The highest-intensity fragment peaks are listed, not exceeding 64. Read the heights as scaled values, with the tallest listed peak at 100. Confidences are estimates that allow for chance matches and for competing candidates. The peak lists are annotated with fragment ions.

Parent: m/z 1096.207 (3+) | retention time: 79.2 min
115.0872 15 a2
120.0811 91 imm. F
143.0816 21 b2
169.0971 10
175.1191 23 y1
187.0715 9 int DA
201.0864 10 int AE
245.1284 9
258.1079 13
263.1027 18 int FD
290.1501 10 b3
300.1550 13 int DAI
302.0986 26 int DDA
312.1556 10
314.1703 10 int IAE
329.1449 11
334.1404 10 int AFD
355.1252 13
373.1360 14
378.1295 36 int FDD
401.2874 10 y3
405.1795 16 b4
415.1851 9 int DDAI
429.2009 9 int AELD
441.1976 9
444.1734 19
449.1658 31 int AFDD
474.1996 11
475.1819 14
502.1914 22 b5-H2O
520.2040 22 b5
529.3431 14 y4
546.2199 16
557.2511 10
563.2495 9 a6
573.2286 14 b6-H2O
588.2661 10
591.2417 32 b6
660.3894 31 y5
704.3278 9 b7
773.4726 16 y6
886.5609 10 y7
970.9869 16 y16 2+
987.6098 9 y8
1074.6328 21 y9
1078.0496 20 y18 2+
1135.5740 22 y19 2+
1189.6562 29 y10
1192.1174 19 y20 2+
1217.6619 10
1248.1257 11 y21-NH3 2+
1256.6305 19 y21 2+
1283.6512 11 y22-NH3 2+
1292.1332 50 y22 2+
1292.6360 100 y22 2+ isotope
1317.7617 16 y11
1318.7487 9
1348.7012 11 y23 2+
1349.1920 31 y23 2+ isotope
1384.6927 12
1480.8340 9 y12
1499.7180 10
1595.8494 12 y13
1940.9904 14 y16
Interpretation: AAFDDAIAELDTLSEES(fo)YKDSTLIMQLLR
Reliability: 85%
Close rivals: something unlisted (prob. 15%)
Modifications: formylation on S17; Calculated monoisotopic mass: 3285.5963 Da; Matched intensity: 82%; Organism: Homo sapiens; Observed mass: 3285.599 Da

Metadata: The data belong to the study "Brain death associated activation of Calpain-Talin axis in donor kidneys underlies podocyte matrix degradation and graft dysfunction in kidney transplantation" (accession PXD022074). Species sampled: Homo sapiens. Sample conditions: run type: fraction series; material: kidney cortex biopsy, pooled; fraction: gel slice 17. enzyme=trypsin. What were the spectra measured on? Q Exactive HF.